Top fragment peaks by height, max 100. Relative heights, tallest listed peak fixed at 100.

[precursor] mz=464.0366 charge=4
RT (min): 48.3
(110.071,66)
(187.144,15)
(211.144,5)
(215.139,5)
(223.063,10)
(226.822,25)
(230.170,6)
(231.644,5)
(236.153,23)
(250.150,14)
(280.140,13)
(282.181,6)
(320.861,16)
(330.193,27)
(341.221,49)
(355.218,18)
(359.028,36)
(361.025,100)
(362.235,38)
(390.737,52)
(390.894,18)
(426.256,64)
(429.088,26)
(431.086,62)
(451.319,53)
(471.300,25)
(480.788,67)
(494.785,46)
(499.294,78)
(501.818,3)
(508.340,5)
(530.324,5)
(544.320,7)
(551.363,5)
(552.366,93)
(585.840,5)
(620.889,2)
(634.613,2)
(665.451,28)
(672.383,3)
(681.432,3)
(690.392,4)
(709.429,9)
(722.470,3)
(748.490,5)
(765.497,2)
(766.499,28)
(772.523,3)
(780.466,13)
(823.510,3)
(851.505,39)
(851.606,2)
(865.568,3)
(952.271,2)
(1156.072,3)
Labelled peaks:
y1: 451.319
y2: 552.366
y3: 665.451
y4: 766.499
y5: 865.568
y6++: 501.818
b1: 362.235
b2: 499.294
b2++: 250.150
b4: 709.429
b4++: 355.218
b5: 780.466
b5++: 390.737
b6: 851.505
b6++: 426.256
b7++: 494.785
b7+++: 330.193
b8++: 544.320
y4-H2O: 748.490
b9-H2O++: 585.840
a2: 471.300
a4: 681.432
a6: 823.510
int. TL-CO: 187.144
int. PI: 211.144
int. TL: 215.139
int. AAH: 280.140
int. PIA: 282.181
immonium H: 110.071
Sequence: [TMTpro]-GHPIAAHVTLTK[TMTpro]
Confidence: almost certain, 99%
PTMs: a TMTpro tag on the N-terminus and a TMTpro tag on K12
Theoretical neutral mass: 1852.1180 Da
Share of listed intensity explained: 61%
Backbone bonds with an ion: 10 of 11
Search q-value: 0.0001
Order not fixed by the main ion series: P3-I4

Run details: Sample organism: Bdellovibrio bacteriovorus HD100. The sample: strain: HD100 and K-12 MG1655; material: cell pellet; genotype: wild type; medium: Ca/HEPES buffer. Proteolysis was carried out with trypsin. Acquisition was done on Orbitrap Fusion Lumos.